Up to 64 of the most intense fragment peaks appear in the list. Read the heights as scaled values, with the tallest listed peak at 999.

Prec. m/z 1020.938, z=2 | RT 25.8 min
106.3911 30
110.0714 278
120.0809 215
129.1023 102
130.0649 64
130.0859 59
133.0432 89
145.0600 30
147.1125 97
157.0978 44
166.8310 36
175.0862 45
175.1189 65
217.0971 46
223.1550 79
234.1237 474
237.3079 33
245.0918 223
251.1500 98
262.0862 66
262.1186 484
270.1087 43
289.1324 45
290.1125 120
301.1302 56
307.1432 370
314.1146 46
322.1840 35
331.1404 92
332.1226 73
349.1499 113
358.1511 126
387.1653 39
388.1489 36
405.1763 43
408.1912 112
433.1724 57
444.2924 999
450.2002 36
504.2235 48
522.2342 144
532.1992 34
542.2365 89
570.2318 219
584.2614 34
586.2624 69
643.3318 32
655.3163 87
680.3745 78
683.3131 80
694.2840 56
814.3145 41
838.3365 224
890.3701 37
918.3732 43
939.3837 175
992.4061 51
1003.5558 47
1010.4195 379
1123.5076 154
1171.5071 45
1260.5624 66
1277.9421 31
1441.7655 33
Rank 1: NFSPN(+0.98)GYHIATGSGDNTC(+57.02)K, almost certain, 99%
Modifications: deamidation on N5 and carbamidomethylation on C18 | Elemental formula: C85H125N25O32S | Monoisotopic mass: 2039.8643 Da | Intensity explained: 68% | Stretches of unproven order: N1-F2, P4-H8, G14-D15
Assigned peaks: 262.1186 (b2), 234.1237 (a2), 1010.4195 (y10), 307.1432 (y2), 110.0714 (imm(H)), 838.3365 (y8), 245.0918 (b2-NH3), 570.2318 (internal PN(+0.98)GYH), 120.0809 (imm(F)), 939.3837 (y9), 1123.5076 (y11), 522.2342 (y4), 358.1511 (internal GYH), 349.1499 (b3), 408.1912 (y3), 129.1023 (y1-H2O), 251.1500 (internal HI), 147.1125 (y1), 331.1404 (b3-H2O), 133.0432 (imm(C(cam))), 683.3131 (internal PN(+0.98)GYHI), 223.1550 (internal HI-CO), 332.1226 (b3-NH3), 262.0862 (internal TC(+57.02)), 1260.5624 (b12), 130.0859 (y1-NH3), 433.1724 (internal PN(+0.98)GY), 301.1302 (internal YH), 694.2840 (y6), 992.4061 (y10-H2O), 504.2235 (y4-H2O), 289.1324 (y2-H2O), 918.3732 (b8), 270.1087 (internal PN(+0.98)G), 388.1489 (internal GDNT), 145.0600 (internal GS)

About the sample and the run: The biological material was derived from Homo sapiens. Conditions of this sample: clinical group: histologically normal; time: adult; material: monocytes; extract: basic reversed-phase peptide fractionation; method: basic reversed-phase fractionation, LTQ Orbitrap Velos; fraction: 16. MS2 fragmentation method: HCD.